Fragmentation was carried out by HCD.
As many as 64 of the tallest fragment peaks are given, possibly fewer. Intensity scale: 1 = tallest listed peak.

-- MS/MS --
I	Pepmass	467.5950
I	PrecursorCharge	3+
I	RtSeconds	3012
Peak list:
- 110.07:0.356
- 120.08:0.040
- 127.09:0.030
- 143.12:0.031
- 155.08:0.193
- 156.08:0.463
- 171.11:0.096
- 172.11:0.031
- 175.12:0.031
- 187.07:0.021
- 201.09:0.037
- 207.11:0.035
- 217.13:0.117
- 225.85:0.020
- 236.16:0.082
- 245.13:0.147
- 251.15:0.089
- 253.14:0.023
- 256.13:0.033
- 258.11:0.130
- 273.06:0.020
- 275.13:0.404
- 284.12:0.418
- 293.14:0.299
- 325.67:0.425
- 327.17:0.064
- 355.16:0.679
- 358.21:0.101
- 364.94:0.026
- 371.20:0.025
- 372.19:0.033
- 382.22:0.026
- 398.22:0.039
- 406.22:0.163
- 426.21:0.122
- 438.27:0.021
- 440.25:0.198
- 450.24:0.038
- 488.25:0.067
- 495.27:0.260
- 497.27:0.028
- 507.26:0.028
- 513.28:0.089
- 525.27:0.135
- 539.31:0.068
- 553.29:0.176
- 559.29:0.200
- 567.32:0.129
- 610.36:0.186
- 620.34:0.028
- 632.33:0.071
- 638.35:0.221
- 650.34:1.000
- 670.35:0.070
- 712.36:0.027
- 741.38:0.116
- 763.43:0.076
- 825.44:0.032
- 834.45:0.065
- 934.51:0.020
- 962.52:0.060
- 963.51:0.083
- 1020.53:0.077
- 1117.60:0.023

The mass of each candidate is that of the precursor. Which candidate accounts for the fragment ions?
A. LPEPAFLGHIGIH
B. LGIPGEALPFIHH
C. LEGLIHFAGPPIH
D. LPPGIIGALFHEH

Pick B, LGIPGEALPFIHH. Ion matches (b and y): 3 for A, 16 for B, 1 for C and 1 for D.

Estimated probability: 0.99
Peak labels: Imm-H at 110.07, Imm-F at 120.08, int PG-CO at 127.09, a2 at 143.12, int PG at 155.08, y1 at 156.08, b2 at 171.11, int GE at 187.07, int EA at 201.09, int PF-CO at 217.13, int PF at 245.13, int IH at 251.15, int GEA at 258.11, y2-H2O at 275.13, int PGE at 284.12, y2 at 293.14, y5^2 at 325.67, int PGEA at 355.16, int LPF at 358.21, int GEAL at 371.20, y6^2 at 382.22, int FIH at 398.22, y3 at 406.22, b5 at 438.27, int PFIH at 495.27, y4 at 553.29, y10^2 at 559.29, b6 at 567.32, a7 at 610.36, b7-H2O at 620.34, b7 at 638.35, y5 at 650.34, y6 at 763.43, y7 at 834.45, y8 at 963.51, y9 at 1020.53